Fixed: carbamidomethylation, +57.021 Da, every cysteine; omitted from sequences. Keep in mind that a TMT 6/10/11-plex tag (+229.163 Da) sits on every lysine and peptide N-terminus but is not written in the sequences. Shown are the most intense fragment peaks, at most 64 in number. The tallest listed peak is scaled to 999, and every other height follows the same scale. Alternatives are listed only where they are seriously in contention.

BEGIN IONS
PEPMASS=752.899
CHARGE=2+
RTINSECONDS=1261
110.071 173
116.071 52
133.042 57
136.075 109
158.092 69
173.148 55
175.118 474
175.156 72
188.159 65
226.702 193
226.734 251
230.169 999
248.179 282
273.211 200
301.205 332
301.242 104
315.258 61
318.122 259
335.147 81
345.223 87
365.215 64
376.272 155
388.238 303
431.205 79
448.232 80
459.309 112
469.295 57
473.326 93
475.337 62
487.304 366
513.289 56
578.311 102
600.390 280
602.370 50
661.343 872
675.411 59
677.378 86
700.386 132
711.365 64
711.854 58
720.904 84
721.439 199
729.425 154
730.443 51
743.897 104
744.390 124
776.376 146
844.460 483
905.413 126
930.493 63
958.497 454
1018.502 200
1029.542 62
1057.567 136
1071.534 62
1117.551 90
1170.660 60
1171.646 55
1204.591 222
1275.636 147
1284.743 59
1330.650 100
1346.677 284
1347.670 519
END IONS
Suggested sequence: ASVIEDNVICR, probability 99%
Formula: C60[13C]4H110N17[15N]O21S
Theoretical neutral mass: 1503.7918 Da
Measured neutral mass: 1503.783 Da
Order not shown by the fragments: none
Interpreted peaks: imm C(cam) = 133.042, y1-NH3 = 158.092, y1 = 175.118, intact tag = 230.169, a1 = 273.211, b1 = 301.205, y2-NH3 = 318.122, y2 = 335.147, b2 = 388.238, y3-NH3 = 431.205, y3 = 448.232, a3 = 459.309, b3-H2O = 469.295, b3 = 487.304, b4 = 600.390, y5 = 661.343, b5 = 729.425, precursor-H2O++ = 743.897, precursor-NH3++ = 744.390, y6 = 776.376, b6 = 844.460, y7 = 905.413, a7 = 930.493, b7 = 958.497, y8 = 1018.502, b8 = 1057.567, y9 = 1117.551, b9 = 1170.660, b9 isotope = 1171.646, y10 = 1204.591

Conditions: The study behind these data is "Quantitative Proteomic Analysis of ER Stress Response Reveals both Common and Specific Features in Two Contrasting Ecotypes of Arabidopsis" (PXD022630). In terms of species, the sample is from Arabidopsis thaliana. Whole 9-day-old seedlings treated 12 h with 5 µg/mL tunicamycin or untreated; urea lysis, TCA precipitation, trypsin digestion, TMT labelling, high-pH reverse-phase fractionation, nanoLC-MS/MS on Q Exactive Plus. Experimental condition: material: whole seedlings. Digestion protease: trypsin. The fragments were produced by HCD.